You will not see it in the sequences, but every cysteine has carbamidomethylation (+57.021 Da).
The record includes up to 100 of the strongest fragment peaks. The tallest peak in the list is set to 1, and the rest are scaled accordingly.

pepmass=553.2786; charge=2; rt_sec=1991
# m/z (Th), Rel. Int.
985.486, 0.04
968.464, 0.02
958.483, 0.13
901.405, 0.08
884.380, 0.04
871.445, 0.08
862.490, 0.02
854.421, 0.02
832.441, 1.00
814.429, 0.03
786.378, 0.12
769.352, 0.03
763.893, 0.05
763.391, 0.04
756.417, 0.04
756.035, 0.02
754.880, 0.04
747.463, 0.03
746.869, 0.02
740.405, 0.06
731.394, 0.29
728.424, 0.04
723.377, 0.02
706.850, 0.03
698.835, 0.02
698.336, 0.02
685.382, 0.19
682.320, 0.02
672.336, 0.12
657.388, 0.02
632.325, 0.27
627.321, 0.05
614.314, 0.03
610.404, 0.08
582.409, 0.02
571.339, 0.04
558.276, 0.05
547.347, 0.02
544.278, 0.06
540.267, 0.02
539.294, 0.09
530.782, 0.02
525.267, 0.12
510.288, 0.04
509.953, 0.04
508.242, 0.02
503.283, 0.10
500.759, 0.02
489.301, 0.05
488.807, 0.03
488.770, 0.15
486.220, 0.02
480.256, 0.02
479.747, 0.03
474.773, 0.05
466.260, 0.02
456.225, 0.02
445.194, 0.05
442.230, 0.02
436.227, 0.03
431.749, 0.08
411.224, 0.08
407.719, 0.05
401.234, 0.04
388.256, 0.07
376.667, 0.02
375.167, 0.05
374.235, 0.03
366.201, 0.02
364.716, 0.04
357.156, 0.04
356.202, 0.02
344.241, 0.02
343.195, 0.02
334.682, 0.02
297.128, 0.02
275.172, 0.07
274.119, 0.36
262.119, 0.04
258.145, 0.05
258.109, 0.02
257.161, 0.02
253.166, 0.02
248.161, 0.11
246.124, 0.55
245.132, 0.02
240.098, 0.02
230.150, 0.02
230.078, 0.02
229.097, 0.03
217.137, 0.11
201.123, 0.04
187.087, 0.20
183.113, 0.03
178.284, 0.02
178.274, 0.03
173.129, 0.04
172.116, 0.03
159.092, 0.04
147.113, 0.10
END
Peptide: SWTVEDLQK (0.99)
Calculated monoisotopic mass: 1104.5451 Da
Cleavages seen: 7 of 8
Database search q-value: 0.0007
Assignments:
147.113 y1
275.172 y2
388.256 y3
503.283 y4
632.325 y5
731.394 y6
366.201 y6(2+)
832.441 y7
274.119 b2
375.167 b3
257.161 y2-18
258.145 y2-17
614.314 y5-18
814.429 y7-18
407.719 y7-18(2+)
500.759 y8-18(2+)
357.156 b3-18
456.225 b4-18
246.124 a2
544.278 parent-18(2+)
173.129 TV-28 internal
183.113 TV-18 internal
201.123 TV internal
445.194 TVED internal
486.220 EDLQ internal
159.092 W immonium
Likely interfering peptide: MLRLGNADNFNYTK/3 at m/z 552.94, with b2 245.132, y2 248.161, b3 401.234, y3 411.224, y4 525.267, b5 571.339, y5 672.336, b6 685.382, b7 756.417, y6 786.378, b8 871.445, y7 901.405, b9 985.486

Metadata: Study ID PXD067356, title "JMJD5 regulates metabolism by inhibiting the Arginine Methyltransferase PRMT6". The study's record names Homo sapiens and Mus musculus. Recorded for this sample: genotype: JMJD5 wild type. Protease used: trypsin. Instrument: Orbitrap Fusion Lumos (fragmentation by HCD).